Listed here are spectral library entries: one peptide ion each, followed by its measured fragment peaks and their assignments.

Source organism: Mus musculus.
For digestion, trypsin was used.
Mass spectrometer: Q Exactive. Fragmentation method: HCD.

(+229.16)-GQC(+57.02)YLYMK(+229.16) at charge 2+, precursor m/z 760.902
110.071 7
136.076 12 Imm-Y
173.149 8
175.119 5
178.053 20
186.153 6
188.160 9
210.025 16
230.170 100 cleaved tag
248.180 11
259.197 4 a1
287.191 16 b1
304.218 5
315.259 8
343.254 6
376.275 40 y1
387.255 12 a2
415.250 19 b2
437.184 5 internal C(+57.02)YL
507.316 28 y2
547.285 15 a3
575.280 23 b3
670.379 31 y3
710.348 28 a4
728.922 14
738.343 38 b4
783.464 15 y4
823.432 13 a5
849.471 4
851.427 41 b5
946.526 8 y5
986.494 9 a6
1014.490 27 b6
1106.556 9 y6
1145.529 7 b7
1291.634 9
1362.672 13
1363.673 19
1365.685 18
1366.680 21
Match confidence: 99%